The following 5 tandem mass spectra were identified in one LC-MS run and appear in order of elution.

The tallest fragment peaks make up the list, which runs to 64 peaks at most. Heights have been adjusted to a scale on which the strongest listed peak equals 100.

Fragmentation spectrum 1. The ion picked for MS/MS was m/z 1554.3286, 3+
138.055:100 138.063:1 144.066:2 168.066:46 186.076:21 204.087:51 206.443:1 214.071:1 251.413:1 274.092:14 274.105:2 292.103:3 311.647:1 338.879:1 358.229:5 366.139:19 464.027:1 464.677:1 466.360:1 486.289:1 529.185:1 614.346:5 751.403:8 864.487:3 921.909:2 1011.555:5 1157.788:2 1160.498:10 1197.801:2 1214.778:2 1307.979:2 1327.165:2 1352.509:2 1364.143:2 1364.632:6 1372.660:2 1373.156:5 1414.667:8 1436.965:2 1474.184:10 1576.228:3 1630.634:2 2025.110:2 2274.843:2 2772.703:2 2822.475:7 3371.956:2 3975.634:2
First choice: (+229.16)-QQQHLFGSNVTDC(+57.02)SGNFC(+57.02)LFR carrying about 1915 Da of N-glycan of unsettled composition, taking the precursor as the M+2 isotope peak
Estimated confidence: 0.90
Assignments: HexNAc fragment 138.055, HexNAc fragment 144.066, HexNAc-2H2O 168.066, HexNAc-H2O 186.076, HexNAc 204.087, b1+ 358.229, HexHexNAc 366.139, b2+ 486.289, b3+ 614.346, b4+ 751.403, b5+ 864.487, b6+ 1011.555, y9+ 1160.498, Y0++ 1372.660, Y0++ isotope 1373.156, Y1++ 1474.184

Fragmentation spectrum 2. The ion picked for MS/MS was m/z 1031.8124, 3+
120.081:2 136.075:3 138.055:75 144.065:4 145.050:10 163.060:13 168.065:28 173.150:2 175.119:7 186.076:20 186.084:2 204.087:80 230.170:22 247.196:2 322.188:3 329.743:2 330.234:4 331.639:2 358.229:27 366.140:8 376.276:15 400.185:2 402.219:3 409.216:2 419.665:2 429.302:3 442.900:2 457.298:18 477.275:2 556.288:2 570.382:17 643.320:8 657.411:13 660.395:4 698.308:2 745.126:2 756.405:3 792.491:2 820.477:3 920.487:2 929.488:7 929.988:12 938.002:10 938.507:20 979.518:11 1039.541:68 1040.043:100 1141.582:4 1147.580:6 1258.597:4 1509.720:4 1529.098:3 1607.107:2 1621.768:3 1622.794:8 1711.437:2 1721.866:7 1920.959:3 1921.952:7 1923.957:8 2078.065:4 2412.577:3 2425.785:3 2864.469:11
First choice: (+229.16)-QVLSYGQN(+1216.42)LSFSFR via the M+2 peak
Estimated confidence: 0.90
Theoretical neutral mass: 3090.4118 Da; Organism: Homo sapiens; Stretches of unproven order: G6-N8
Assignments: imm F 120.081, imm Y 136.075, HexNAc fragment 138.055, HexNAc fragment 144.065, HexNAc-2H2O 168.065, y1+ 175.119, HexNAc-H2O 186.076, HexNAc 204.087, tag ion 230.170, y2+ 322.188, a1+ 330.234, b1+ 358.229, HexHexNAc 366.140, y3+ 409.216, a2+ 429.302, b2+ 457.298, y4+ 556.288, b3+ 570.382, y5+ 643.320, b4+ 657.411, y6+ 756.405, b5+ 820.477, Y0++ 938.002, Y0++ isotope 938.507, Y1++ 1039.541, Y1++ isotope 1040.043, Y1+ 2078.065

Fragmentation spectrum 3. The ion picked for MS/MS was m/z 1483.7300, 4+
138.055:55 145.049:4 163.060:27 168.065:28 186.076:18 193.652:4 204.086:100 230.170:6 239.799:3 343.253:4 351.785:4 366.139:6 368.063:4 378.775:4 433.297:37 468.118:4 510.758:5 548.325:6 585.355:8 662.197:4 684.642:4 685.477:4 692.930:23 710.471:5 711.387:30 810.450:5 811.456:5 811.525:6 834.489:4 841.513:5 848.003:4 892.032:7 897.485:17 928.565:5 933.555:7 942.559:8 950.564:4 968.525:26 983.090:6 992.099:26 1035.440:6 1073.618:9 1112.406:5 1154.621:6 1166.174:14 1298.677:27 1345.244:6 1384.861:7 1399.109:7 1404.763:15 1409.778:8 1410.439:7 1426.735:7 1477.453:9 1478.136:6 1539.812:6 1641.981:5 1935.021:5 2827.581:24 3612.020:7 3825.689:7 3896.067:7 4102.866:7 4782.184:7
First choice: (+229.16)-IQNILSEK(+229.16)PTVTTVYANN(+1702.58)GSVLQGSSVASVYDGK(+229.16) via the M+2 peak
Estimated confidence: 0.90
Theoretical neutral mass: 5928.8856 Da; Organism: Homo sapiens; Stretches of unproven order: Q2-N3, S6-K8, P9-V11, A16-N17, N18-V21, G24-S25, S26-V27, G33-K34
Assignments: HexNAc fragment 138.055, HexNAc-2H2O 168.065, HexNAc-H2O 186.076, HexNAc 204.086, tag ion 230.170, b1+ 343.253, HexHexNAc 366.139, y2+ 433.297, y3+ 548.325, b3+ 585.355, b8++ 692.930, y4+ 711.387, y5+ 810.450, y5+ isotope 811.456, b5+ 811.525, b11++ 841.513, b12++ 892.032, y6+ 897.485, b13-H2O++ 933.555, b13++ 942.559, y7+ 968.525, b14-H2O++ 983.090, b14++ 992.099, b15++ 1073.618, y9+ 1154.621, b17++ 1166.174, y11+ 1298.677, b8+ 1384.861, Y0+++ 1409.778, y12+ 1426.735, Y1+++ 1477.453, y13+ 1539.812

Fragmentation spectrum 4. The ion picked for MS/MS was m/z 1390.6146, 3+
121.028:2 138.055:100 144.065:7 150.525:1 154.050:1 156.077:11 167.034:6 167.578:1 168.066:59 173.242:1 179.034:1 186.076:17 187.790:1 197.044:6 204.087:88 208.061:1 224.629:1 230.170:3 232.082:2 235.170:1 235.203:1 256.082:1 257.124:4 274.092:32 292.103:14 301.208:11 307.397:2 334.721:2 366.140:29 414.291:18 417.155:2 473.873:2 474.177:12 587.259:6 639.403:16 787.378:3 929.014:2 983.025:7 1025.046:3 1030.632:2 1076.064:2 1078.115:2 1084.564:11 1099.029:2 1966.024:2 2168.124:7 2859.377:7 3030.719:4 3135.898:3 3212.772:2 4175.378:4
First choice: (+229.16)-ALPQPQN(+2204.77)VTSLLGC(+57.02)TH
Estimated confidence: 0.90
Theoretical neutral mass: 4168.8077 Da; Organism: Homo sapiens; Stretches of unproven order: P3-Q4, P5-T9, S10-L11
Assignments: HexNAc fragment 138.055, HexNAc fragment 144.065, y1+ 156.077, HexNAc-2H2O 168.066, HexNAc-H2O 186.076, HexNAc 204.087, tag ion 230.170, y2+ 257.124, NeuAc-H2O 274.092, NeuAc 292.103, b1+ 301.208, HexHexNAc 366.140, b2+ 414.291, y3+ 417.155, y4+ 474.177, y5+ 587.259, b4+ 639.403, y7+ 787.378, Y0++ 983.025, Y1++ 1084.564, Y1+ 2168.124

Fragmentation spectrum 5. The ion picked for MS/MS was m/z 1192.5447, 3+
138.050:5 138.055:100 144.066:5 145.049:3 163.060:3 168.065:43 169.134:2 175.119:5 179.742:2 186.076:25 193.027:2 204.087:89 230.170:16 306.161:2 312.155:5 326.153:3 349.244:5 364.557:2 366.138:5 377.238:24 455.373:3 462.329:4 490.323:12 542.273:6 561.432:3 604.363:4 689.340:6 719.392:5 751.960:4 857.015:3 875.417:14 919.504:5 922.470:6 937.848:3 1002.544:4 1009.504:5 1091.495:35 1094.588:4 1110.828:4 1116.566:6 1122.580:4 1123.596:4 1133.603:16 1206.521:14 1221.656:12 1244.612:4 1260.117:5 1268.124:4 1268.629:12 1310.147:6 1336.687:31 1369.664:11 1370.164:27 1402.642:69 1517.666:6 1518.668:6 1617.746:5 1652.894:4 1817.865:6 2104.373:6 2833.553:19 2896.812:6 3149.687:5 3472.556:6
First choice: (+229.16)-FLNDSIVDPVDSEWFGFYR with an N-glycan of about 1038 Da, composition not settled, taking the precursor as the M+2 isotope peak
Estimated confidence: 0.90
Assignments: HexNAc fragment 138.055, HexNAc fragment 144.066, HexNAc-2H2O 168.065, y1+ 175.119, HexNAc-H2O 186.076, HexNAc 204.087, tag ion 230.170, VDP internal 312.155, a1+ 349.244, HexHexNAc 366.138, b1+ 377.238, a2+ 462.329, b2+ 490.323, y4+ 542.273, b3+ 604.363, y5+ 689.340, b4+ 719.392, y6+ 875.417, b6+ 919.504, y8+ 1091.495, b8+ 1133.603, y9+ 1206.521, Y0++ 1268.124, Y1++ 1369.664, Y1++ isotope 1370.164, y11+ 1402.642, y12+ 1517.666, y12+ isotope 1518.668

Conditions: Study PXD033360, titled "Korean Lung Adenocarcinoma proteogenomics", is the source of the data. Taxonomy: Homo sapiens. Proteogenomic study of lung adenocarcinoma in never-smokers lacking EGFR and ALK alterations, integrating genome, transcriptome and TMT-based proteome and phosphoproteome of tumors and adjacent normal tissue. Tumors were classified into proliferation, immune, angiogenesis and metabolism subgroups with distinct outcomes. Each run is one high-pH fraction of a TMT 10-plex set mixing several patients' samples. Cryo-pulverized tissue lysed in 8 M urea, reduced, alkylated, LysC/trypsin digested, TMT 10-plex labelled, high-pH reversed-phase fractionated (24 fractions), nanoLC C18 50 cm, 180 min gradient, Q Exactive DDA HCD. Conditions of this sample: material: lung tissue; clinical group: never-smoker lung adenocarcinoma without EGFR or ALK alteration; extract: tryptic peptides, high-pH reversed-phase fraction, global proteome; fraction: 12. Peptides were produced with trypsin as the protease. Setup: Q Exactive, HCD.